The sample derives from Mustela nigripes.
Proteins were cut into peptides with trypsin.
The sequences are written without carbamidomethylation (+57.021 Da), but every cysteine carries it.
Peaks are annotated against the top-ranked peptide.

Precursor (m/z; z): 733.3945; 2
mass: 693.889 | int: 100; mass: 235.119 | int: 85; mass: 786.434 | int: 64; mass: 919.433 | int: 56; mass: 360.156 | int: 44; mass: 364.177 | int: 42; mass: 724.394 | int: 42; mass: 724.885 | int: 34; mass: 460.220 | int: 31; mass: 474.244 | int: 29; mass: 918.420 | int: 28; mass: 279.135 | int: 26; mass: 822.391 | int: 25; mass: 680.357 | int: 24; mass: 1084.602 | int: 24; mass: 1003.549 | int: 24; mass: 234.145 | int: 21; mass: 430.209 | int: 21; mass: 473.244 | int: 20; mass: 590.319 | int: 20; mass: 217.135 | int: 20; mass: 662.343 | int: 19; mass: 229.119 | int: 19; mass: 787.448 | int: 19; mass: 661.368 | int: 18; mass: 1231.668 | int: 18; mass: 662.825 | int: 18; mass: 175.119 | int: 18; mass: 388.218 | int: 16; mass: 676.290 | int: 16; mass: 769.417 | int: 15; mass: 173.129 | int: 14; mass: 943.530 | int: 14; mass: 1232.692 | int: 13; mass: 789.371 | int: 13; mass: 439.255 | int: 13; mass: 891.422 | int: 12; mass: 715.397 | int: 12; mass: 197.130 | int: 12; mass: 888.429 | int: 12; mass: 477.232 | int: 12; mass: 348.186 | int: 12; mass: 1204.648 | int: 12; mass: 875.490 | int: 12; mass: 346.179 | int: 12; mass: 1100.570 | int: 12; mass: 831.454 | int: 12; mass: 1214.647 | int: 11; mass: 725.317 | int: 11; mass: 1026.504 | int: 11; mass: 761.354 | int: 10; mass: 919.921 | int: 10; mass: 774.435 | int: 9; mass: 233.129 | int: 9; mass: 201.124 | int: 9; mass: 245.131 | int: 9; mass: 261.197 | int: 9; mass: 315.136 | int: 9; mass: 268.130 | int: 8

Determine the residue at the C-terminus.
K, that is, lysine.

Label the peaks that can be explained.
234.145 y2; 348.186 y3; 477.232 y4; 590.319 y5; 786.434 y7; 1084.602 y10; 1231.668 y11; 235.119 b2; 680.357 b6; 769.417 y7-NH3; 364.177 b3-H2O; 662.343 b6-H2O; 1214.647 b11-H2O; 724.394 parent-H2O 2+; 724.885 parent-NH3 2+; 430.209 internal PFGQ; 439.255 internal PVLE

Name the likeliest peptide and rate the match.
  HPFGQIPVLENSK 99%

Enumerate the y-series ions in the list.
y2, y3, y4, y5, y7, y10 and y11.

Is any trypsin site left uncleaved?
None present.

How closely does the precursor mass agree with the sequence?
Theoretical m/z 733.3935; mass error +1.3 ppm.

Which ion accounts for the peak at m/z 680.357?
Peak at m/z 680.357, assigned b6: the first 6 residues (HPFGQI), charge 1+.